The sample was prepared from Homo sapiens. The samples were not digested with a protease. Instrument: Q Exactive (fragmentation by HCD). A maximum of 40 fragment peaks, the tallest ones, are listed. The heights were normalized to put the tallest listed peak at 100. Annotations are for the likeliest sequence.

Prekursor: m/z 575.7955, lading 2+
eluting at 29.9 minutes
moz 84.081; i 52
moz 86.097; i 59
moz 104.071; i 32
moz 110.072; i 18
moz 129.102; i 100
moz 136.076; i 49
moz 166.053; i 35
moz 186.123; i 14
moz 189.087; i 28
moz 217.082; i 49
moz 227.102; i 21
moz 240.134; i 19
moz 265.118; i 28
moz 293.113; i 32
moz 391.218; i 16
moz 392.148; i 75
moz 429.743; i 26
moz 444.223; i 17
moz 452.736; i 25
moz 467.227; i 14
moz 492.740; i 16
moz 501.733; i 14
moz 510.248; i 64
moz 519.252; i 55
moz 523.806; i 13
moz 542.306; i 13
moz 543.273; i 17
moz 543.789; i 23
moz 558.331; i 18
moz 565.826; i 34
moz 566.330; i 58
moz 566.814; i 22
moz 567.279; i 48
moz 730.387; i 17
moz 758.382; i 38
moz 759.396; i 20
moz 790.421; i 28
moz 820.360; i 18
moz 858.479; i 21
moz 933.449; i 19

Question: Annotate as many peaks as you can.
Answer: 84.081 imm K-NH3 | 86.097 imm L/I | 136.076 imm Y | 265.118 a(2) | 293.113 b(2) | 429.743 y(7)²⁺ | 444.223 b(7)-NH3²⁺ | 452.736 b(7)²⁺ | 501.733 b(8)-NH3²⁺ | 510.248 b(8)²⁺ | 567.279 prec-NH3²⁺ | 790.421 b(6) | 858.479 y(7)

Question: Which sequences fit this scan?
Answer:
  YEVRNKNDL - confident, 99%

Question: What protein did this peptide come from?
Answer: Caspase-3 (CASP3, P42574), residues 83 to 91.